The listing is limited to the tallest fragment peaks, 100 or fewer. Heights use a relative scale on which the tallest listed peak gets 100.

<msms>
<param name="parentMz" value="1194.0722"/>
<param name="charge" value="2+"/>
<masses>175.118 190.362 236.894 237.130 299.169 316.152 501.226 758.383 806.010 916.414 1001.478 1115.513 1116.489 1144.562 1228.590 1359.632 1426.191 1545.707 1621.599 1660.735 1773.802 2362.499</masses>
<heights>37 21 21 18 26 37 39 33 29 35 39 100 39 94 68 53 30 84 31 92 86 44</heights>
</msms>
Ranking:
- SDIANILDWMLNQDFTTAYR (very high)
Molecular formula: C106H159N27O34S; Mass error: +1.5 ppm; Cleavages seen: 11 of 19; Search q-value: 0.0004; Source protein: Replication factor C subunit 5 (RFC5, P40937); Position in protein: 245-264; Organism: Homo sapiens; Observed mass: 2386.130 Da; Residues whose order the peaks leave open: S1-I3, A4-N5, Q13-D14, F15-Y19
Annotated peaks: 175.118 y1; 299.169 int. IAN; 316.152 b3; 501.226 b5; 758.383 y6; 1001.478 y8; 1115.513 y9; 1228.590 y10; 1359.632 y11; 1545.707 y12; 1660.735 y13; 1773.802 y14

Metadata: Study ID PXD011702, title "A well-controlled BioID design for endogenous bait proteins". Sample from Homo sapiens. The sample: strain: HCT116; material: cells; treatment: doxorubicin and biotin; dose: doxorubicin 1 µM; biotin 50 µM; time: 24 h; medium: McCoy's 5A with dialyzed FBS; extract: streptavidin enrichment of biotinylated proteins. Peptides were generated by digestion with trypsin. Acquisition instrument: Q Exactive. Processing: isotope clusters collapsed and converted to charge 1; other peaks left as measured.